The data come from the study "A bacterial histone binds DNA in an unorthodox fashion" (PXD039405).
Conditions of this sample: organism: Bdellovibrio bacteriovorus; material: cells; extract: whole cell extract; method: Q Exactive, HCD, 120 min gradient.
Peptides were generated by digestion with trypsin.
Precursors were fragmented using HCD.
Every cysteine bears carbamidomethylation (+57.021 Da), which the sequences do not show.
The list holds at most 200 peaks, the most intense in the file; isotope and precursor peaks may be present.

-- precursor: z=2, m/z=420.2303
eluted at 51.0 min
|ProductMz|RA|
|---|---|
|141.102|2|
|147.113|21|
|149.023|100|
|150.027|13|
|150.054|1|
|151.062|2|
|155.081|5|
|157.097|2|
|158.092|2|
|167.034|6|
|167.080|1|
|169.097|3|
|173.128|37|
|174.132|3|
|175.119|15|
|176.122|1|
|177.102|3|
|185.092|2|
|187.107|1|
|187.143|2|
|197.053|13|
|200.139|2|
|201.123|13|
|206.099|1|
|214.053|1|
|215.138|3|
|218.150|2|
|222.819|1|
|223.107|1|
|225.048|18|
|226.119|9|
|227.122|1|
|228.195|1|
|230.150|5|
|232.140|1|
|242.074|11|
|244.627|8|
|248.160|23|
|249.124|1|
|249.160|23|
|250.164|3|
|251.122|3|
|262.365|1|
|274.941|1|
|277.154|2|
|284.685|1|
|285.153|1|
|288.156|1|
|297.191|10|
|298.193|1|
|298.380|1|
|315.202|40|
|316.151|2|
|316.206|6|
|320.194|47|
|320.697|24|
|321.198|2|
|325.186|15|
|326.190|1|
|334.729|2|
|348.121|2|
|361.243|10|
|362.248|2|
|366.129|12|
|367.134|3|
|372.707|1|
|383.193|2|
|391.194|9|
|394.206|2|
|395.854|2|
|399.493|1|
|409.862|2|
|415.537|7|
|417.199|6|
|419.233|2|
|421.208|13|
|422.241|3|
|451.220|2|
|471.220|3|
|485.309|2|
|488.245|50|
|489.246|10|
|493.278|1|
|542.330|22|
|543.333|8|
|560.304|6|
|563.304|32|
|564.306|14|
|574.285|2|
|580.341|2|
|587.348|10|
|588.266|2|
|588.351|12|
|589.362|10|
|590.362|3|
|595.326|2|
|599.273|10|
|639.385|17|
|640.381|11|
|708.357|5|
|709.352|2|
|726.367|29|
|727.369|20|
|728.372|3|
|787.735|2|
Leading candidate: IYSDITK - 0.98
Modified residues: none | Theoretical neutral mass: 838.4436 Da | Error: +2.9 ppm | Share of listed intensity explained: 24% | Bond coverage: 5 of 6
Peaks accounted for:
147.113  y1
230.150  y2-H2O
248.160  y2
249.160  a2
250.164  a2 isotope
277.154  b2
316.151  SDI internal
348.121  YSD-H2O internal
361.243  y3
362.248  y3 isotope
366.129  YSD internal
367.134  YSD internal isotope
417.199  SDIT internal
563.304  y5
564.306  y5 isotope
574.285  b5-H2O
708.357  y6-H2O
726.367  y6
727.369  y6 isotope
728.372  y6 2nd isotope